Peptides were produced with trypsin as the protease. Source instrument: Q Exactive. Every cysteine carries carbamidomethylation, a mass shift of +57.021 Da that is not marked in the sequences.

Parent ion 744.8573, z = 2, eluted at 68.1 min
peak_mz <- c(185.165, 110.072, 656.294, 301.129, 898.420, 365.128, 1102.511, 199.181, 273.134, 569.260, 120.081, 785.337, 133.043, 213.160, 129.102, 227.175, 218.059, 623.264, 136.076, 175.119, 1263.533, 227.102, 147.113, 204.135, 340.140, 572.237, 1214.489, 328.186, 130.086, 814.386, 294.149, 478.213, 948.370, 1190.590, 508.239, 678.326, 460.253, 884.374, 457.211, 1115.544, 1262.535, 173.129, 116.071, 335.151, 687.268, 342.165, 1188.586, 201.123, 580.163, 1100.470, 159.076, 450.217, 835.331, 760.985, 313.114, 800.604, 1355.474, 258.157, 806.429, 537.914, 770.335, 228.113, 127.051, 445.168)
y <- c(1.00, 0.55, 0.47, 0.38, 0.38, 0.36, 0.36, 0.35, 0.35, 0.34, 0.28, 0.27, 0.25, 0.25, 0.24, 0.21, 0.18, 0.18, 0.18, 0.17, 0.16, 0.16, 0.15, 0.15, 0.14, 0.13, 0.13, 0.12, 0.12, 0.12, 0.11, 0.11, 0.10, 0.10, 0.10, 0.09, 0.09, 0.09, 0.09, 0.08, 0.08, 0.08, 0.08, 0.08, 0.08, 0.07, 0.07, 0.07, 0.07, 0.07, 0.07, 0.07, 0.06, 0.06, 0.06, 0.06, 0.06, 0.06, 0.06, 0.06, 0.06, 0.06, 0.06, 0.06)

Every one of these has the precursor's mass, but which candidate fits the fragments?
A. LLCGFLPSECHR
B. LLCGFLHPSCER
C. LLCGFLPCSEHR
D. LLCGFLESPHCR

D, namely LLCGFLESPHCR.

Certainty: 99%
Interpreted peaks:
110.072 H immonium
120.081 F immonium
133.043 C(cam) immonium
175.119 y1
199.181 a2
227.175 b2
335.151 y2
365.128 internal CGF
478.213 internal LCGF
569.260 y4
623.264 y10-NH3^2
656.294 y5
785.337 y6
898.420 y7
1102.511 y9
1262.535 y10
Probable co-eluting peptide: LVDSQNFDDYM[+15.9949]K (2+, m/z 745.83): y1 147.113, b2 213.160, y2 294.149, b3 328.186, y3 457.211, y4 572.237, y5 687.268